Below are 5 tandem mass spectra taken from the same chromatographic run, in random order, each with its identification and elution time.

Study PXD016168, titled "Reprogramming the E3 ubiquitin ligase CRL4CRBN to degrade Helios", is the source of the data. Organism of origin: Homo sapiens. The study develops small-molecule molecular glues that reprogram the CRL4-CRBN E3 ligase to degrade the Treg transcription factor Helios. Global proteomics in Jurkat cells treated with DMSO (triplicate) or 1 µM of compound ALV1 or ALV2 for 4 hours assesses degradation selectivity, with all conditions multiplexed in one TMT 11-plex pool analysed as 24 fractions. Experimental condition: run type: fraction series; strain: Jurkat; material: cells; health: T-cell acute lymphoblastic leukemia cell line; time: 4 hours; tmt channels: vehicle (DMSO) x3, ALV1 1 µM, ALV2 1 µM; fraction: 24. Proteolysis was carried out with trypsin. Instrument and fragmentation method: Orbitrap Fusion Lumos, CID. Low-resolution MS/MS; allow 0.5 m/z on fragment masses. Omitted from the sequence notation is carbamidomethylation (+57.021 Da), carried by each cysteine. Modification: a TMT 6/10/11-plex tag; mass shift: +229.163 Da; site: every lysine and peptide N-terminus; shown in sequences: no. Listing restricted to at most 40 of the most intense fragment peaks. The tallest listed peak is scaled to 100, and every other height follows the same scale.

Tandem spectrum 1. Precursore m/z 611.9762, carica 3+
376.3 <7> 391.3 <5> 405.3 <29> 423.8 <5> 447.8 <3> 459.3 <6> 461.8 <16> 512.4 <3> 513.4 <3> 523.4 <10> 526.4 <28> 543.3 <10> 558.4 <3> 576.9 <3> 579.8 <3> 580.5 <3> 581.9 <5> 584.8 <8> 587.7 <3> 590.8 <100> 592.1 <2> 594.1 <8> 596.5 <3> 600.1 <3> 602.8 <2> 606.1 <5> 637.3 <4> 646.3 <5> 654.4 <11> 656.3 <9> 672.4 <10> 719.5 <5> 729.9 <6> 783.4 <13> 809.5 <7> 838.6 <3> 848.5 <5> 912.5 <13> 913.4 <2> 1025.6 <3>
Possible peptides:
#1 SPEEHLEEMM[+15.9949]K [very high]
Ion assignments: y1 376.3, b5²⁺ 405.3, b6²⁺ 461.8, y6²⁺ 513.4, y2 523.4, b7²⁺ 526.4, b3 543.3, b8²⁺ 590.8, y8²⁺ 646.3, y3 654.4, b9²⁺ 656.3, b4 672.4, b10²⁺ 729.9, y4 783.4, b5 809.5, y5 912.5, y5 isotope 913.4, y6 1025.6
RT (min): 45.9

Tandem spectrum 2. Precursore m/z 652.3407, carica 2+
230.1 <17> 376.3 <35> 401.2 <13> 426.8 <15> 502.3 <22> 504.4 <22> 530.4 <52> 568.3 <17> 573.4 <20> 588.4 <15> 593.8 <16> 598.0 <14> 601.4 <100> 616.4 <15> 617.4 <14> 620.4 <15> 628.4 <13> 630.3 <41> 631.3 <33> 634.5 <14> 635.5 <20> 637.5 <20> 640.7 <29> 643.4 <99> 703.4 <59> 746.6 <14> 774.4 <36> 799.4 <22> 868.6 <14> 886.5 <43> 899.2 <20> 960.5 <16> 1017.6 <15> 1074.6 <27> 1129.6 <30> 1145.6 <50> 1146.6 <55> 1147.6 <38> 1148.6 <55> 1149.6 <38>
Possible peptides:
#1 GGWAPTSWGR [very high]
Ion assignments: y3-NH3 401.2, a3 502.3, b3 530.4, a4 573.4, y5-H2O 588.4, b4 601.4, precursor-H2O²⁺ 643.4, y6 703.4, y7 774.4, b6 799.4, b7-H2O 868.6, b7 886.5, y8 960.5, y9 1017.6, b9 1129.6
RT (min): 87.4

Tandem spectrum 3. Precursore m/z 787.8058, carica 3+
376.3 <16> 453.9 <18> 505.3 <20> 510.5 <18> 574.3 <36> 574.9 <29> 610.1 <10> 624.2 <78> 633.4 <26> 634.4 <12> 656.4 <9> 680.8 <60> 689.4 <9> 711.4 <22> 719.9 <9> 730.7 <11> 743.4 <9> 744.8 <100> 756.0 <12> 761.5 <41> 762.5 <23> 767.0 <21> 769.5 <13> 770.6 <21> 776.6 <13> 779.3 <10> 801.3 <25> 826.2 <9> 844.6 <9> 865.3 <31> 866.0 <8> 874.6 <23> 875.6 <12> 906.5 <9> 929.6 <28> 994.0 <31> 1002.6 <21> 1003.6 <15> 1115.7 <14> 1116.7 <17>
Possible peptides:
#1 AQQVLHLQVLQLQQEK [very high]
Ion assignments: y1 376.3, b6²⁺ 453.9, y2 505.3, b7²⁺ 510.5, b8²⁺ 574.3, b9²⁺ 624.2, y3 633.4, y3 isotope 634.4, b4 656.4, b10²⁺ 680.8, b11²⁺ 744.8, y4 761.5, y4 isotope 762.5, b5 769.5, b12²⁺ 801.3, y12-H2O²⁺ 844.6, b13²⁺ 865.3, y5 874.6, y5 isotope 875.6, b6 906.5, b15²⁺ 994.0, y6 1002.6, y6 isotope 1003.6, y7 1115.7
RT (min): 145.0

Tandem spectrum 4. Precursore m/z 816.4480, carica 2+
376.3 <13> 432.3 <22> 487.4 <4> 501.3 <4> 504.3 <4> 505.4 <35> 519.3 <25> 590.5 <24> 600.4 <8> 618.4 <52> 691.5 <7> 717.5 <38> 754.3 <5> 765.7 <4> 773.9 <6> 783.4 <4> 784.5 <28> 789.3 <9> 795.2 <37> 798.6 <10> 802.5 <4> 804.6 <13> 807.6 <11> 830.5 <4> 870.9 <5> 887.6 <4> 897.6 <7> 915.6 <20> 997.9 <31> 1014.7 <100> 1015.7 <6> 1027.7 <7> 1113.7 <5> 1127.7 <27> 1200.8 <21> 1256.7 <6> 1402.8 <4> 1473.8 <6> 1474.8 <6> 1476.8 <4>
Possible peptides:
#1 SDSVPSLPDEK [very high]
Ion assignments: y1 376.3, b2 432.3, y2-H2O 487.4, b3-H2O 501.3, y2 505.4, b3 519.3, a4 590.5, b4-H2O 600.4, b4 618.4, y4 717.5, b6-H2O 784.5, b6 802.5, precursor-H2O²⁺ 807.6, y5 830.5, a7 887.6, b7-H2O 897.6, b7 915.6, y7 1014.7, y7 isotope 1015.7, y8 1113.7, b9 1127.7, y9 1200.8, b10 1256.7
RT (min): 74.5

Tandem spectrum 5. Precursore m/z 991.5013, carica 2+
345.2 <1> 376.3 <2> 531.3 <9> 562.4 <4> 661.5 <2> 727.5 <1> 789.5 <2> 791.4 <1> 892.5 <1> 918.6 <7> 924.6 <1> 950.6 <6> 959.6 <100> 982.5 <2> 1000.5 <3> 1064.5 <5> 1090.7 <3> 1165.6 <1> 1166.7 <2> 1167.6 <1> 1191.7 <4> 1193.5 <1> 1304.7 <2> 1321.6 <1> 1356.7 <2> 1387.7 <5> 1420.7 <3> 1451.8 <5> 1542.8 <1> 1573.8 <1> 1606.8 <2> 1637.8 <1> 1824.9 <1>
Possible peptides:
#1 DADM[+15.9949]LTGDEQVWK [very high]
Ion assignments: b1 345.2, y1 376.3, b3 531.3, y2 562.4, y3 661.5, y4 789.5, b5 791.4, b6 892.5, y5 918.6, b8 1064.5, y7 1090.7, y8 1191.7, b9 1193.5, b10 1321.6, b11 1420.7, y10 1451.8, b12 1606.8
RT (min): 100.9